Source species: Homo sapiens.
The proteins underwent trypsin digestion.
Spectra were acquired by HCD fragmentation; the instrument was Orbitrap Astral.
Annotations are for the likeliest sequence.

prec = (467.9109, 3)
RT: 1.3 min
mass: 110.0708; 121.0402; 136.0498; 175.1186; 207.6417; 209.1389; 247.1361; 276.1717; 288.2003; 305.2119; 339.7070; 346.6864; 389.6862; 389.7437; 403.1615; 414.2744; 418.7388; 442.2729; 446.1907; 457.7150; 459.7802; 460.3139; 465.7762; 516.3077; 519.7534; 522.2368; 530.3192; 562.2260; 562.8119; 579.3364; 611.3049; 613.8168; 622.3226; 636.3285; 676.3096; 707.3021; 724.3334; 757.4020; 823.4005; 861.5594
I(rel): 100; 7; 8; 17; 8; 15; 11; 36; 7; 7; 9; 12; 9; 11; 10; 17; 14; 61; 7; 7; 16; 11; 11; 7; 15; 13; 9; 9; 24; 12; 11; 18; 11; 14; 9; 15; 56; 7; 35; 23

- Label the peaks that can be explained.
  110.0708 [imm. H], 175.1186 [y1], 339.7070 [b3(2+)], 414.2744 [a1], 442.2729 [b1], 522.2368 [y4], 579.3364 [b2], 707.3021 [y6-17], 724.3334 [y6], 823.4005 [y7]

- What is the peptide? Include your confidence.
  (+304.21)-HHVTTMSER 0.95

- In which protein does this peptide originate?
  Dystonin (DST, Q03001), residues 289 to 297.

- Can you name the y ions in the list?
  y1, y4, y6 and y7.